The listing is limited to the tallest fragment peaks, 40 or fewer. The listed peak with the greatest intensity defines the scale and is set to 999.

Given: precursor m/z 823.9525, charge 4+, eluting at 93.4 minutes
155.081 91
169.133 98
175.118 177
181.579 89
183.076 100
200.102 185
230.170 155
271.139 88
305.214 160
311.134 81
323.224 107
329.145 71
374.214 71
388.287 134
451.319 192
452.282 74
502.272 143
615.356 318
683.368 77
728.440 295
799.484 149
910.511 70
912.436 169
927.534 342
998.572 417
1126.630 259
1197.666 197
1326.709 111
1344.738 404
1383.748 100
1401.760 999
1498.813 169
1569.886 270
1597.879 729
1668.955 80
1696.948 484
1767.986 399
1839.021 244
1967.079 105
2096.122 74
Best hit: [+304.2071]-FGSSGGDK[+304.2071]GPVVAAQEAQAQAILQQAR (99%)
Molecular formula: C130[13C]14H236N38[15N]4O45
Calculated monoisotopic mass: 3291.7821 Da
Mass error: -0.4 ppm
Matched intensity: 90%
Bond coverage: 21 of 26
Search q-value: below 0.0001
Protein: Collagen alpha-2(XI) chain (Col11a2, Q64739)
Location: 456-482
Organism: Mus musculus
Measured neutral mass: 3291.781 Da
Peak assignments: [(155.08, "internal-GP"), (175.12, "y1"), (200.10, "internal-AQ"), (271.14, "internal-AAQ"), (305.21, "whole tag"), (311.13, "internal-AQE-H2O"), (329.15, "internal-AQE"), (374.21, "y3"), (452.28, "b1"), (502.27, "y4"), (615.36, "y5"), (683.37, "b4"), (728.44, "y6"), (799.48, "y7"), (910.51, "y8-NH3"), (912.44, "b7"), (927.53, "y8"), (998.57, "y9"), (1126.63, "y10"), (1197.67, "y11"), (1326.71, "y12"), (1344.74, "b8"), (1383.75, "b9-H2O"), (1401.76, "b9"), (1498.81, "b10"), (1569.89, "a11"), (1597.88, "b11"), (1668.96, "a12"), (1696.95, "b12"), (1767.99, "b13"), (1839.02, "b14"), (1967.08, "b15"), (2096.12, "b16")]

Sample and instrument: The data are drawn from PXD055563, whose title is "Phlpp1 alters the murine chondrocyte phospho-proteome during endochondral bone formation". Source species: Mus musculus. Enzyme used for proteolysis: trypsin. The instrument used was Orbitrap Fusion Lumos.